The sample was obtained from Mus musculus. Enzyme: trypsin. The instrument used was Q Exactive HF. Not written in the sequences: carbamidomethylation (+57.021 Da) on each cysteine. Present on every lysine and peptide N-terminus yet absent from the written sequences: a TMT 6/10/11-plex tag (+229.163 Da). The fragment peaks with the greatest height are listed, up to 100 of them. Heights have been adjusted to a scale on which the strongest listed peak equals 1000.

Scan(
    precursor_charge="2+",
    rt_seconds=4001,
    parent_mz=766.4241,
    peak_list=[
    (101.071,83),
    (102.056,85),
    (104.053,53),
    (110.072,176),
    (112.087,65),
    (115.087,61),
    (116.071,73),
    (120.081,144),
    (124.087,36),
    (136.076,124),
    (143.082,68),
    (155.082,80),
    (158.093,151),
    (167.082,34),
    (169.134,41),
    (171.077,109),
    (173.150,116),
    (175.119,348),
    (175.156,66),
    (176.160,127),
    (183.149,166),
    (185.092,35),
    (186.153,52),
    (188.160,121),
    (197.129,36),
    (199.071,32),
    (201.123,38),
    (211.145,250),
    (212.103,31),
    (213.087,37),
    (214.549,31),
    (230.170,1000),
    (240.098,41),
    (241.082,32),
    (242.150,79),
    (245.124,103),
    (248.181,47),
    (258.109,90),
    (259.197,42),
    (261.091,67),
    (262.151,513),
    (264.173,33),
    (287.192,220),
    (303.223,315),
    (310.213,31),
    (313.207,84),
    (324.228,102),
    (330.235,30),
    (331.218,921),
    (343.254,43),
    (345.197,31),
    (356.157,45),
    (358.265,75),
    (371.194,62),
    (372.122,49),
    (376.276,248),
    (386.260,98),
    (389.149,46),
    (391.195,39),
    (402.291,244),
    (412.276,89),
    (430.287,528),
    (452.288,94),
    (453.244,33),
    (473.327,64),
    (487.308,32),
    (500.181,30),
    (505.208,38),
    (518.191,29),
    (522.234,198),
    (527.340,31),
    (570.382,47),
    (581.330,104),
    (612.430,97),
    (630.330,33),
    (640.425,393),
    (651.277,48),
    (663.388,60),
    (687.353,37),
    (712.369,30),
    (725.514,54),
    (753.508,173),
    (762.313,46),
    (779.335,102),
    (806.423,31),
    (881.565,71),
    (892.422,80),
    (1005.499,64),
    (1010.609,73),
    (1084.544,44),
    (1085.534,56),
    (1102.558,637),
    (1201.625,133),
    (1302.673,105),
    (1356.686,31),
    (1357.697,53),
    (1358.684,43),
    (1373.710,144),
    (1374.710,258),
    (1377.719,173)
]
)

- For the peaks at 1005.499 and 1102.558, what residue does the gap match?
  The gap comes to 97.059. The residue that fits is proline (P), residue mass 97.053.

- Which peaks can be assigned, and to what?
  230.170 is tag ion | 331.218 is b1 | 1102.558 is y9 | 430.287 is b2 | 262.151 is y2 | 640.425 is b4 | 175.119 is y1 | 303.223 is a1 | 211.145 is internal-PL | 402.291 is a2 | 522.234 is y4 | 753.508 is b5 | 183.149 is internal-PL-CO | 158.093 is y1-NH3 | 1201.625 is y10 | 581.330 is internal-PLIQE | 245.124 is y2-NH3 | 779.335 is y6 | 324.228 is internal-PLI | 612.430 is a4 | 452.288 is internal-PLIQ | 258.109 is internal-QE | 412.276 is b2-H2O | 102.056 is immonium E | 101.071 is immonium Q | 892.422 is y7 | 242.150 is internal-IQ | 1010.609 is b7 | 881.565 is b6 | 261.091 is internal-EM | 112.087 is immonium R-NH3 | 1005.499 is y8 | 371.194 is internal-IQE | 1085.534 is y9-NH3 | 725.514 is a5 | 104.053 is immonium M | 651.277 is y5 | 389.149 is internal-QEM | 762.313 is y6-NH3 | 1084.544 is y9-H2O | 169.134 is internal-VP-CO | 240.098 is internal-QE-H2O | 391.195 is y3 | 505.208 is y4-NH3 | 197.129 is internal-VP | 527.340 is b3 | 310.213 is internal-VPL | 712.369 is internal-PLIQEM | 518.191 is internal-QEME

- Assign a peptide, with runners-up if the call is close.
  TVPLIQEMESR - very high

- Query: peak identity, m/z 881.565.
  The m/z 881.565 peak is b6, meaning the first 6 residues (TVPLIQ), charge 1+.

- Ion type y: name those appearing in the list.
  y1, y2, y3, y4, y5, y6, y7, y8, y9 and y10.

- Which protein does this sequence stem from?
  Protein NipSnap homolog 2 (Nipsnap2, O55126), residues 260 to 270.

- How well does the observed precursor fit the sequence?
  m/z calculated: 766.4212. Resulting error: +3.8 ppm.